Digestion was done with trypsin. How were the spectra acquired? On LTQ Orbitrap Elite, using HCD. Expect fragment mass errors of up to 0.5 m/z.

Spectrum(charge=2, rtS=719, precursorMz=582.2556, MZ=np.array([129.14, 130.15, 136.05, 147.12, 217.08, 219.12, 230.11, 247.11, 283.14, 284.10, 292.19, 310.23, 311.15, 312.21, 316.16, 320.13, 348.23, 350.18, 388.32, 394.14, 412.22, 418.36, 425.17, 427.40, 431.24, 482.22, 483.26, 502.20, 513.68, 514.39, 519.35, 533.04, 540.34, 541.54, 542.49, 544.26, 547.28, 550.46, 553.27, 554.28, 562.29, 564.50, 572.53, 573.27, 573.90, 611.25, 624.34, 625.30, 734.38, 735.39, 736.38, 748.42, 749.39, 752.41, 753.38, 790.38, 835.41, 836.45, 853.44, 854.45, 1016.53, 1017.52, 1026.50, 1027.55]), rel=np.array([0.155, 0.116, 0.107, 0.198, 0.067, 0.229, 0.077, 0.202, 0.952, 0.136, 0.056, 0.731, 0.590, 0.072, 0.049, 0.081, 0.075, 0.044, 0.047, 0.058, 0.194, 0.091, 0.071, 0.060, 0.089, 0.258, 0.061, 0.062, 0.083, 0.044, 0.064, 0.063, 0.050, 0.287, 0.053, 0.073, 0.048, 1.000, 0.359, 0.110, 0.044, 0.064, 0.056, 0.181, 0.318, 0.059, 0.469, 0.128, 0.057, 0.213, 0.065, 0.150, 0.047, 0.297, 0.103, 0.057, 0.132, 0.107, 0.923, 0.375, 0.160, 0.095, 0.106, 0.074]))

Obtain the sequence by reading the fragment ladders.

A precursor at m/z 582.2556 with charge 2+ means a neutral mass of 1162.497 Da.

y ladder (C-terminus first), start = water + proton (19.018):
y1 147.12: +128.10 = K/Q
y2 310.23: +163.11 = Y
y3 425.17: +114.94 = D
y4 482.22: +57.05 = G
y5 553.27: +71.05 = A
y6 624.34: +71.07 = A
y7 752.41: +128.07 = K/Q
y8 853.44: +101.03 = T
y9 1016.53: +163.09 = Y
From the final y ion to the whole peptide (MH+): 146.97 = possibly F, or M(+15.99)

b series, N-terminal residue first, counted from a proton (1.007):
b ion 412.22: +411.21 = a stretch that the mass alone does not identify
b ion 540.34: +128.12 = K/Q
b ion 611.25: +70.91 = A

Sequence with mass gaps: [146.97 Da]YT(K/Q)AAGDY(K/Q).

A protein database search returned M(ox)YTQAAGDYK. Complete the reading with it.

M(ox) accounts for the 146.97 gap (calc. 147.035).
Its calculated mass is 1162.496 Da, and the precursor gives 1162.497.

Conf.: 0.99
Matched peaks:
y1-H2O	129.14
imm Y	136.05
y1	147.12
a2	283.14
y2-H2O	292.19
y2	310.23
b3-H2O	394.14
b3	412.22
y8-H2O(2+)	418.36
y3	425.17
y8(2+)	427.40
y4	482.22
y4+i	483.26
b4	540.34
y5	553.27
y5+i	554.28
prec-H2O(2+)	573.27
b5	611.25
y6	624.34
y6+i	625.30
y7-H2O	734.38
y7-NH3	735.39
y7-NH3+i	736.38
y7	752.41
y7+i	753.38
y8-H2O	835.41
y8	853.44
y9	1016.53